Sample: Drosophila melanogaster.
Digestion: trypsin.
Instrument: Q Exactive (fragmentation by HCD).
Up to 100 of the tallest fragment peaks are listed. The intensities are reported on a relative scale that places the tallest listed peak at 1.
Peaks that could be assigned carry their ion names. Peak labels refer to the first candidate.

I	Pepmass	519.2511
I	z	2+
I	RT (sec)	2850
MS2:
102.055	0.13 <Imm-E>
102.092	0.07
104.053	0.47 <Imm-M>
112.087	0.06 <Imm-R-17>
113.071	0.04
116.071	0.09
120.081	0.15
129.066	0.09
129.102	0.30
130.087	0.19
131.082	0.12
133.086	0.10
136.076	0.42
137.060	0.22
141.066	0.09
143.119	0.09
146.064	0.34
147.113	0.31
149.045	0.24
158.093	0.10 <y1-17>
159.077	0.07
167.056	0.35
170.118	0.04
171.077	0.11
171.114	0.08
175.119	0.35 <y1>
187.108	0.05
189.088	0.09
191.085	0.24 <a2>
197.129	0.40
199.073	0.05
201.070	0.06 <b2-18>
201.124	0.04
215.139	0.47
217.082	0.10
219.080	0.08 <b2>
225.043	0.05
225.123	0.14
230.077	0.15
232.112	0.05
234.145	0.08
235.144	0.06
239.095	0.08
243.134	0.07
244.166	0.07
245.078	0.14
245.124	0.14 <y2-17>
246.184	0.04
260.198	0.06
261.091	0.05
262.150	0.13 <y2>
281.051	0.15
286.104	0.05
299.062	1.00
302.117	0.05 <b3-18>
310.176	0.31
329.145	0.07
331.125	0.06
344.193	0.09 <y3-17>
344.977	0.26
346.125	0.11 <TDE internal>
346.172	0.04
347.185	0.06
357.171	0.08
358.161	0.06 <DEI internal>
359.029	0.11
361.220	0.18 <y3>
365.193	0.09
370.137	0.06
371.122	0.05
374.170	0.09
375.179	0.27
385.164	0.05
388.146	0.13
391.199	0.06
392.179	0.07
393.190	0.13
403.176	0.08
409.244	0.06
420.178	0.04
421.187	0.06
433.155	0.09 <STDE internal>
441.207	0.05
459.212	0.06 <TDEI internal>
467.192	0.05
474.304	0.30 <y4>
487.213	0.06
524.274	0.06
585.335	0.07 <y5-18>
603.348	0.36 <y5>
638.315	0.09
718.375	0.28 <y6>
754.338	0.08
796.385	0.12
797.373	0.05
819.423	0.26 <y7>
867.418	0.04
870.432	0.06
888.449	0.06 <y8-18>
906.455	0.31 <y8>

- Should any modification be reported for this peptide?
  No, nothing to report.

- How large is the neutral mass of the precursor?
  1036.488 Da, which is the difference m/z − 1.00728 multiplied by 2.

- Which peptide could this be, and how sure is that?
  MSTDEIVSR
Confidence: very high, 99%

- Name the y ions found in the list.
  y1, y2, y3, y4, y5, y6, y7 and y8.